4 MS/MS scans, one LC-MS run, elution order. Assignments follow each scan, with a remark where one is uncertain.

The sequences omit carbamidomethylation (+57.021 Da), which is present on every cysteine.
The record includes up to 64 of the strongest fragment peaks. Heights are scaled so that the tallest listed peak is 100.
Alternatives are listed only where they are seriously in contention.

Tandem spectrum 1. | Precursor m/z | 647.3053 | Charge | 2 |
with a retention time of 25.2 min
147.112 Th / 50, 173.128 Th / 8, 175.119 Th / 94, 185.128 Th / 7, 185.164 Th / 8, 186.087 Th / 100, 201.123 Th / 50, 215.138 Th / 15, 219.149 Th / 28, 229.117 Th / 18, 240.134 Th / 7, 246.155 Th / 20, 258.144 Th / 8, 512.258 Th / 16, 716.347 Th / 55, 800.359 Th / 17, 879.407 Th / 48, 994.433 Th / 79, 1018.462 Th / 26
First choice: ANIDYGFHEAR selected as M+1 (very high)
Explained intensity: 73%; Precursor neutral mass: 1292.596 Da (M+1 peak); Stretches of unproven order: A1-N2, G6-F7, H8-E9
Fragment assignments: y1 at 175.119 | b2 at 186.087 | int. ID-CO at 201.123 | int. ID at 229.117 | y2 at 246.155 | y4 at 512.258 | y6 at 716.347 | y7 at 879.407 | y8 at 994.433

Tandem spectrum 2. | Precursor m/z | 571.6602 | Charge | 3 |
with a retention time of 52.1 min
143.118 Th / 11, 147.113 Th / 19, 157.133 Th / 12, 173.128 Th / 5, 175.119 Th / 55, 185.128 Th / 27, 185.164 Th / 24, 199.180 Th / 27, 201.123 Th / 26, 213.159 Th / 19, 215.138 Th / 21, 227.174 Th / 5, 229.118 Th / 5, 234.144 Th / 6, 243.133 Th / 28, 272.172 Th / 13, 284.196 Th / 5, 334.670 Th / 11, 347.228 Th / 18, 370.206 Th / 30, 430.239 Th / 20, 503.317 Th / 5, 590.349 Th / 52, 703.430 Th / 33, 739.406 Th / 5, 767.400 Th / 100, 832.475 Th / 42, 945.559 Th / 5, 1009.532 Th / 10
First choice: SPTREPVIELSGVLSK selected as M+1 (very high)
Explained intensity: 67%; Precursor neutral mass: 1711.959 Da (M+1 peak); Stretches of unproven order: S1-P6, G12-V13
Fragment assignments: y1 at 147.113 | int. LS-CO at 173.128 | int. VI-CO at 185.164 | int. LS at 201.123 | int. VI at 213.159 | y4-NH3²⁺ at 215.138 | y2 at 234.144 | int. IE at 243.133 | b6²⁺ at 334.670 | y3 at 347.228 | y5 at 503.317 | y6 at 590.349 | y7 at 703.430 | a7 at 739.406 | b7 at 767.400 | y8 at 832.475 | y9 at 945.559 | b9 at 1009.532

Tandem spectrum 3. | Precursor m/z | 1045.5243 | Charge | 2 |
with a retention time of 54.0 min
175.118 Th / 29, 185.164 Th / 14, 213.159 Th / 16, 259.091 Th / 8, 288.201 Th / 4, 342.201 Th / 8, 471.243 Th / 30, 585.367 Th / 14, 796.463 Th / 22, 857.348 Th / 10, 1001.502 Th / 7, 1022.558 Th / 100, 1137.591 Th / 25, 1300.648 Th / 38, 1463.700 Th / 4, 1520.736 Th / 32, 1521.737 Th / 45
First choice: VIEEVGYYDPQ[Deamidated]PNPSIIR (high)
Explained intensity: 96%; Precursor neutral mass: 2089.034 Da; Stretches of unproven order: V1-I2, P10-Q11, P12-N13, P14-I16
Fragment assignments: y1 at 175.118 | a2 at 185.164 | b2 at 213.159 | int. EE at 259.091 | y2 at 288.201 | b3 at 342.201 | b4 at 471.243 | y5 at 585.367 | y7 at 796.463 | y9 at 1022.558 | y10 at 1137.591 | y11 at 1300.648 | y12 at 1463.700 | y13 at 1520.736 | y13 M+1 at 1521.737

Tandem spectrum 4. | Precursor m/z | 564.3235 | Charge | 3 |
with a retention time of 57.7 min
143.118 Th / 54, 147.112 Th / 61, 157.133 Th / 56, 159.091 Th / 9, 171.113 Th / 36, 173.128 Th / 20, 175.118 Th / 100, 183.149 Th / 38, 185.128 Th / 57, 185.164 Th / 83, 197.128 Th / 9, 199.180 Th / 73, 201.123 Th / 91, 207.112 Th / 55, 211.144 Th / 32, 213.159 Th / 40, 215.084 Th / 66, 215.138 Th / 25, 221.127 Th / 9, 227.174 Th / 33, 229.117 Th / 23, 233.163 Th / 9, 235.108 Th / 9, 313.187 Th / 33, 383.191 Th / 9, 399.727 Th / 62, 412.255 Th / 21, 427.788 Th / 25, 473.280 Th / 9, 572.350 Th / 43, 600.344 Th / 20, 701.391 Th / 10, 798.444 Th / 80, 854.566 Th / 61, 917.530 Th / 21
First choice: ALQVVPN[Deamidated]GLPEVVAQR (moderate); alternatively ALQVVPNGLPEVVAQR selected as M+1 (very low)
Precursor neutral mass: 1689.949 Da
Fragment assignments, taking the likeliest candidate: a2 at 157.133 | y1 at 175.118 | b2 at 185.128 | b3 at 313.187 | int. PN[Deamidated]GL at 383.191 | y7²⁺ at 399.727 | b4 at 412.255 | y4 at 473.280 | y5 at 572.350 | y6 at 701.391 | y7 at 798.444

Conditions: Digestion was done with trypsin. Acquisition was done on Q Exactive HF.